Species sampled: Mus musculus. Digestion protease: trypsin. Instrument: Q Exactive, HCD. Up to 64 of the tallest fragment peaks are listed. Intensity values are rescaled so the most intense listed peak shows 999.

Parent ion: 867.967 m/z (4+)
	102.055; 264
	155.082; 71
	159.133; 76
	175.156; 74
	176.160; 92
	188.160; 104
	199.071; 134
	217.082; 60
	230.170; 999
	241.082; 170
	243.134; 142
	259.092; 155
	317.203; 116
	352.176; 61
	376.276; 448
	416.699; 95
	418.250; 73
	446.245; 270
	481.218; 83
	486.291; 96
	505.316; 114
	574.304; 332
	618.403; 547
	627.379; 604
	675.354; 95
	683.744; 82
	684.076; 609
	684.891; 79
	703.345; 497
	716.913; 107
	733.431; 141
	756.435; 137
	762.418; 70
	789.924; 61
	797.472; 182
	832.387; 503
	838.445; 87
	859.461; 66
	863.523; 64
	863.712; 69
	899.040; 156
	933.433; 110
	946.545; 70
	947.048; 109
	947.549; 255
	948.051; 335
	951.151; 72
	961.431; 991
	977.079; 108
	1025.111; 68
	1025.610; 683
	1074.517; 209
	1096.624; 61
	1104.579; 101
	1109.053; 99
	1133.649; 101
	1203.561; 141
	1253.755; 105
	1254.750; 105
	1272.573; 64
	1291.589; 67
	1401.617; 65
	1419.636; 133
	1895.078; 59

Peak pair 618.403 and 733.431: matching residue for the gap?
The spacing of 115.028 matches aspartate (D), whose residue mass is 115.027.

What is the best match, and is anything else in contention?
  [+229.1629]-SEQEEELESEPGVAK[+229.1629]DYK[+229.1629]DLEK[+229.1629] - 99%

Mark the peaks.
102.055 immonium E | 155.082 int PG | 199.071 int ES-18 | 217.082 int ES | 230.170 tag ion | 241.082 int EE-18 | 243.134 int EL | 259.092 int EE | 317.203 b1 | 376.276 y1 | 418.250 a2 | 446.245 b2 | 505.316 y2 | 574.304 b3 | 618.403 y3 | 627.379 y6^2+ | 675.354 a4 | 684.076 y12^3+ | 684.891 y7^2+ | 703.345 b4 | 733.431 y4 | 797.472 int PGVAK[+229.1629]D | 832.387 b5 | 863.523 y8^2+ | 863.712 parent-17^4+ | 899.040 y9^2+ | 933.433 a6 | 951.151 b19^3+ | 961.431 b6 | 977.079 y11^2+ | 1025.610 y12^2+ | 1074.517 b7 | 1133.649 y14^2+ | 1203.561 b8 | 1253.755 y6 | 1254.750 y6 isotope | 1272.573 b9-18 | 1401.617 b10-18 | 1419.636 b10

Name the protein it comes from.
Mitochondrial transcription rescue factor 1 (Mtres1, Q9CQF4), residues 116 to 137.

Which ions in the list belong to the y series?
y1, y2, y3, y4, y6, y7, y8, y9, y11, y12 and y14.

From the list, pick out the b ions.
b1, b2, b3, b4, b5, b6, b7, b8, b10 and b19.